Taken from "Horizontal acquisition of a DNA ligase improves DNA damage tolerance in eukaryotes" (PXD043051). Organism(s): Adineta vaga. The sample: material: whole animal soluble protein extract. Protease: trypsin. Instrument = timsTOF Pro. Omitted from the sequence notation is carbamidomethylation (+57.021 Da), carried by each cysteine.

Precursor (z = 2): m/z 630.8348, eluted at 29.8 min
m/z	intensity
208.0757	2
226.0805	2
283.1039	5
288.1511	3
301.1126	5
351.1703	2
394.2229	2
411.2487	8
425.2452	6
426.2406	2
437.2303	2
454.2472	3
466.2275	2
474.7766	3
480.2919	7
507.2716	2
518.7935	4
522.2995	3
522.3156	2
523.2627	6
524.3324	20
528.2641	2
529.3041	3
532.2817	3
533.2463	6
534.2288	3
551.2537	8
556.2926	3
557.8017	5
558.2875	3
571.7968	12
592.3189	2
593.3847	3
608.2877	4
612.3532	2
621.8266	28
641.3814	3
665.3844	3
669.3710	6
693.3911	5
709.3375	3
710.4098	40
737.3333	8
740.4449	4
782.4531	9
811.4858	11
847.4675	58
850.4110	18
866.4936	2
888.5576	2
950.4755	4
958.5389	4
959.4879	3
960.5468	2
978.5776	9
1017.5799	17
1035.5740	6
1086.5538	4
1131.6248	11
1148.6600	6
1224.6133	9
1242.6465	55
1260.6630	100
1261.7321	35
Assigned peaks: 226.08 b(2)-H2O, 283.10 b(3)-H2O, 301.11 b(3), 394.22 y(3)-NH3, 411.25 y(3), 437.23 internal IHW, 523.26 a(5), 524.33 y(4), 533.25 b(5)-H2O, 534.23 b(5)-NH3, 551.25 b(5), 557.80 y(9)-NH3++, 621.83 precursor-H2O++, 693.39 y(5)-NH3, 709.34 a(6), 710.41 y(5), 737.33 b(6), 847.47 y(6), 850.41 b(7), 960.55 y(7), 1017.58 y(8), 1086.55 b(9), 1131.62 y(9), 1260.66 precursor
Possible identities:
1. ENGIHWIHVR (confident)
PTMs: none; Calculated mass: 1259.6523 Da; Precursor error: +2.1 ppm; Share of listed intensity explained: 59%; Neutral mass: 1259.655 Da; Order not shown by the fragments: H8-V9